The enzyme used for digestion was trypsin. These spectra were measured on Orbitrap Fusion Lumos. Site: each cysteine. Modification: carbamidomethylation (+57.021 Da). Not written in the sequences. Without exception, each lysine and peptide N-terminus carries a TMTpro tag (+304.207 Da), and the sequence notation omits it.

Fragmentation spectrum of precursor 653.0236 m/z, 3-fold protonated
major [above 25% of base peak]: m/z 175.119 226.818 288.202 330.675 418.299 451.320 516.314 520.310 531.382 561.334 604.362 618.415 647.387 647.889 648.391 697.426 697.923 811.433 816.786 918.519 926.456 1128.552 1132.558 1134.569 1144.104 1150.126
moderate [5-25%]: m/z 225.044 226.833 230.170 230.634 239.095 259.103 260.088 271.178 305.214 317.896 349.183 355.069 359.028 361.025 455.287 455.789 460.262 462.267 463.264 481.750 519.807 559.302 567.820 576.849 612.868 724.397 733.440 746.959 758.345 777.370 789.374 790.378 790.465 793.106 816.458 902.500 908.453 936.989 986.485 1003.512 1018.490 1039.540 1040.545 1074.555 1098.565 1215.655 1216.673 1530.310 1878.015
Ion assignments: y_1 (175.119) | int SN[Deamidated]G (260.088) | intact tag (305.214) | y_3 (349.183) | b_1 (418.299) | y_4 (462.267) | b_2 (531.382) | y_5 (561.334) | b_3 (618.415) | y_6 (724.397) | b_4 (733.440) | b_5 (790.465) | y_7 (811.433) | y_8-H2O (908.453) | b_6 (918.519) | y_8 (926.456) | y_9 (1039.540) | y_9 M+1 (1040.545) | b_9-H2O (1215.655)
Putative peptide: LISN[Deamidated]GQLDSYVISSR
Assignment confidence: high
Runners-up: none
Chemical formula: C79[13C]7H142N20[15N]2O29
Mass error: +0.1 ppm
Organism: Bdellovibrio bacteriovorus
Measured neutral mass: 1956.049 Da